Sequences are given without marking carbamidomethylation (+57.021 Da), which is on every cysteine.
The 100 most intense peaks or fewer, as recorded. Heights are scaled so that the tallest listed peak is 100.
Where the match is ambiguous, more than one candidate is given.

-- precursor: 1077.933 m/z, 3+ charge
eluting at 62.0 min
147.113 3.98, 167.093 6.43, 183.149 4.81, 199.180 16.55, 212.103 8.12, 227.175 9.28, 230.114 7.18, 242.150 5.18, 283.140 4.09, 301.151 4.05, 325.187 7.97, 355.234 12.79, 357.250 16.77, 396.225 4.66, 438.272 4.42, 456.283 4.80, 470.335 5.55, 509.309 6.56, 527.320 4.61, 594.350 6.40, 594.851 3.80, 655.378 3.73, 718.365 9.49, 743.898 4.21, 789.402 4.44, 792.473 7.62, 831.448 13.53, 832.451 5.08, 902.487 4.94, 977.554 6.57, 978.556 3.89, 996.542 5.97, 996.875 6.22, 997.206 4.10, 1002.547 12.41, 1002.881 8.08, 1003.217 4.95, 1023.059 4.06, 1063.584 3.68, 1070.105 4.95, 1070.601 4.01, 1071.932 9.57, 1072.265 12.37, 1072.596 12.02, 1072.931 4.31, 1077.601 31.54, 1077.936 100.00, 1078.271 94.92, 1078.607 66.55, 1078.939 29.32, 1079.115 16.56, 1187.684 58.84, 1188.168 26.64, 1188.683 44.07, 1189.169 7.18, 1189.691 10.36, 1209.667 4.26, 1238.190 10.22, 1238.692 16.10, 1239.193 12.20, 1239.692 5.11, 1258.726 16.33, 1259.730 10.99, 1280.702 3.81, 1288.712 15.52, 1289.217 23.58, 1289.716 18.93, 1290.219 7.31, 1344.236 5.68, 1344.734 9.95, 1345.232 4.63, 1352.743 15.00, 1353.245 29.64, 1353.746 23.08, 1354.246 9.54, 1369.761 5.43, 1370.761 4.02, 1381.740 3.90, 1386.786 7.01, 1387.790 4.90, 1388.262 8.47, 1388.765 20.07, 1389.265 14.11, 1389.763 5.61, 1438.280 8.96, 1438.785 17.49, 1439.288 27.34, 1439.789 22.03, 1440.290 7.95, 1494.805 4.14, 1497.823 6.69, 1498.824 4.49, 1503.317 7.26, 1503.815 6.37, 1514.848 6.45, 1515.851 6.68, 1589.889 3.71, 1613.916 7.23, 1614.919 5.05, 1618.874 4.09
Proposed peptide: IIQTAQTTPVQTVT[+79.9663]IVQQAPLGQHQLPIK (30%) / IIQTAQTTPVQT[+79.9663]VTIVQQAPLGQHQLPIK (20%)
Same sequence; the site is what is uncertain.
Interpreted peaks, taking the likeliest candidate:
  147.11 y1
  357.25 y3
  470.34 y4
  1188.17 y21++
  1353.25 y24++
  1388.77 y25++
  1503.32 y27++
  227.18 b2
  355.23 b3
  456.28 b4
  527.32 b5
  655.38 b6
  1381.74 b25++
  1438.28 b26++
  1344.24 y24-H2O++
  438.27 b4-H2O
  509.31 b5-H2O
  199.18 a2
  1071.93 p-H2O+++
  283.14 QTA-H2O internal
  301.15 QTA internal
  325.19 PVQ internal
  396.23 PLGQ internal
  1072.27 p-H2O+++ isotope
  1072.60 p-H2O+++ 2nd isotope
  1072.93 p-H2O+++ 3rd isotope
  1344.73 y24-H2O++ isotope
  1345.23 y24-H2O++ 2nd isotope
  1353.75 y24++ isotope
  1354.25 y24++ 2nd isotope
  1389.27 y25++ isotope
  1389.76 y25++ 2nd isotope
  1438.79 b26++ isotope
  1439.29 b26++ 2nd isotope
  1439.79 b26++ 3rd isotope
  1503.82 y27++ isotope

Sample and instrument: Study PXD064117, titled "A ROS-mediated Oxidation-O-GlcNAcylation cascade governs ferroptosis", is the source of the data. This one is from Homo sapiens. Digestion enzyme: trypsin. Data were collected with HCD fragmentation on Orbitrap Fusion Lumos.